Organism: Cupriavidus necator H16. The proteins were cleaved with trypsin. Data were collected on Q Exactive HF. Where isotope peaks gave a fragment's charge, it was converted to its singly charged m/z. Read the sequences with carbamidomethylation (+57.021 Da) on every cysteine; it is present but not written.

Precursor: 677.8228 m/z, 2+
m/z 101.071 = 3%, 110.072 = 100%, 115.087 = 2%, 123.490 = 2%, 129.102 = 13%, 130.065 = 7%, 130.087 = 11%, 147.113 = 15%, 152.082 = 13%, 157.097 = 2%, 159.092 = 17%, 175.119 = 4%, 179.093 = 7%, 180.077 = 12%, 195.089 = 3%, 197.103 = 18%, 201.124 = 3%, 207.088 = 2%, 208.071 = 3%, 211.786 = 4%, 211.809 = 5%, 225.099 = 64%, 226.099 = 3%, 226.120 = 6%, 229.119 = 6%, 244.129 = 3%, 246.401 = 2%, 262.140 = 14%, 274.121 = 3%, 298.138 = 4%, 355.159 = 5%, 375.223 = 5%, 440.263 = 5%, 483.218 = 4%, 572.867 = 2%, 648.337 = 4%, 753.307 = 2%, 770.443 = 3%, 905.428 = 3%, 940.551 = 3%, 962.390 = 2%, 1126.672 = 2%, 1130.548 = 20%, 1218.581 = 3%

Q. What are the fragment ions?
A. 147.11 [y(1)] | 262.14 [y(2)] | 375.22 [y(3)] | 648.34 [y(5)] | 905.43 [y(7)] | 1130.55 [y(9)] | 225.10 [b(2)] | 129.10 [y(1)-H2O] | 130.09 [y(1)-NH3] | 244.13 [y(2)-H2O] | 207.09 [b(2)-H2O] | 197.10 [a(2)] | 201.12 [LD-CO internal] | 226.12 [PQ internal] | 229.12 [LD internal] | 274.12 [SW internal] | 355.16 [PQE internal] | 483.22 [PQEQ internal] | 101.07 [imm. Q] | 110.07 [imm. H] | 159.09 [imm. W]

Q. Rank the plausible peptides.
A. HSPQEQSWLDK
Confidence: firm

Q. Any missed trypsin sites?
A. None.

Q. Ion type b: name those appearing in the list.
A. b2.